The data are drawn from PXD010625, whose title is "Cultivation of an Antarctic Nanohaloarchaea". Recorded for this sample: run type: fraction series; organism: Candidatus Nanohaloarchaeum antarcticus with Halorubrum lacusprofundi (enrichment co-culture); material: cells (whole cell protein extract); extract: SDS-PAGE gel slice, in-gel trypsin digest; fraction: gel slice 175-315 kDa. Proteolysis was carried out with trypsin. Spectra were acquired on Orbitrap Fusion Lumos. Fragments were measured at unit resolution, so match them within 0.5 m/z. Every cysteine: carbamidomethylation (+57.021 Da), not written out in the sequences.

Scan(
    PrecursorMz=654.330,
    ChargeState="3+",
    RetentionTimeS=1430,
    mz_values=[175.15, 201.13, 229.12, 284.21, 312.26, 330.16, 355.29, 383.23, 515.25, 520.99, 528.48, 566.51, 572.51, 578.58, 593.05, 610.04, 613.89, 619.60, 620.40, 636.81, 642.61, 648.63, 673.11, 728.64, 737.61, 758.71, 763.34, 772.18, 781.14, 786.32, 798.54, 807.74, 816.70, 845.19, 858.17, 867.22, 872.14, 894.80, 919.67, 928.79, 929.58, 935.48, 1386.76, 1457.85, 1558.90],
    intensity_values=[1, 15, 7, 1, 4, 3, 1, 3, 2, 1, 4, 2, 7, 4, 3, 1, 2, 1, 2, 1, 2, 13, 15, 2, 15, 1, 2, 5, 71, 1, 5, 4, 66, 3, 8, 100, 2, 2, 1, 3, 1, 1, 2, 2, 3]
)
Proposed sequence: DLTASECETRPSTPIKR
Chance of being right: 99%
Mods: only the fixed ones | Calculated monoisotopic mass: 1959.9684 Da | Intensity explained: 85% | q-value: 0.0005 | Precursor neutral mass: 1959.968 Da | Order not fixed by the main ion series: D1-L2, T9-R10, P11-R17
Assignments: {"798.54": "y7", "528.48": "y9^2", "593.05": "y10^2", "673.11": "y11^2", "737.61": "y12^2", "781.14": "y13^2", "816.70": "y14^2", "867.22": "y15^2", "578.58": "y15^3", "229.12": "b2", "330.16": "b3", "858.17": "y15-18^2", "312.26": "b3-18", "383.23": "b4-18", "201.13": "a2", "648.63": "precursor-18^3"}